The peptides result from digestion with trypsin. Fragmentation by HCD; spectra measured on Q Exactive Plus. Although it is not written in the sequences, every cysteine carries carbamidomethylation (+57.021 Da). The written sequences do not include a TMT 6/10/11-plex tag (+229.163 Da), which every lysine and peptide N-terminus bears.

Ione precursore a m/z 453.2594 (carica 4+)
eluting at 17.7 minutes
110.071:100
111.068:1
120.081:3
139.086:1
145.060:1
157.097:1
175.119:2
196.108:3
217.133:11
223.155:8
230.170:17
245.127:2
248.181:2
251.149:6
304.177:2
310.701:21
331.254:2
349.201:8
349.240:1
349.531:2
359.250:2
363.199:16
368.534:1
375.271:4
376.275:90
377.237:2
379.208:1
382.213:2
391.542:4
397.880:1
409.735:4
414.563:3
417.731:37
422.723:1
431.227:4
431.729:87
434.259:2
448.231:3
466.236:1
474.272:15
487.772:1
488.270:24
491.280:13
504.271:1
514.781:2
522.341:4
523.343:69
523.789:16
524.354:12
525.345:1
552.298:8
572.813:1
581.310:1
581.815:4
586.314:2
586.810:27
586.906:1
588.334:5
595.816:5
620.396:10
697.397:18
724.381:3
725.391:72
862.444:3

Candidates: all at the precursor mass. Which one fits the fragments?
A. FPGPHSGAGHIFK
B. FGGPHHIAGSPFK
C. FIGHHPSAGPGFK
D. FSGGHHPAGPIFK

FGGPHHIAGSPFK, option B. The b and y ions that match come to 4 for A, 18 for B, 3 for C and 3 for D.

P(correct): 99%
Marked peaks: 376.275 y1 +K; 523.343 y2 +F; 620.396 y3 +P; 310.701 y3^2+; 377.237 b1 +F; 434.259 b2 +G; 491.280 b3 +G; 588.334 b4 +P; 725.391 b5 +H; 363.199 b5^2+; 862.444 b6 +H; 431.729 b6^2+; 488.270 b7^2+ +I; 523.789 b8^2+ +A; 349.531 b8^3+; 552.298 b9^2+ +G; 368.534 b9^3+; 595.816 b10^2+ +S; 359.250 y1-NH3; 409.735 y6-NH3^2+; 422.723 b6-H2O^2+; 514.781 b8-H2O^2+; 586.810 b10-H2O^2+; 349.240 a1; 697.397 a5; 145.060 int GS; 217.133 int PF-CO; 223.155 int HI-CO; 245.127 int PF; 251.149 int HI; 379.208 int HIAG; 110.071 immonium H; 120.081 immonium F; 230.170 whole tag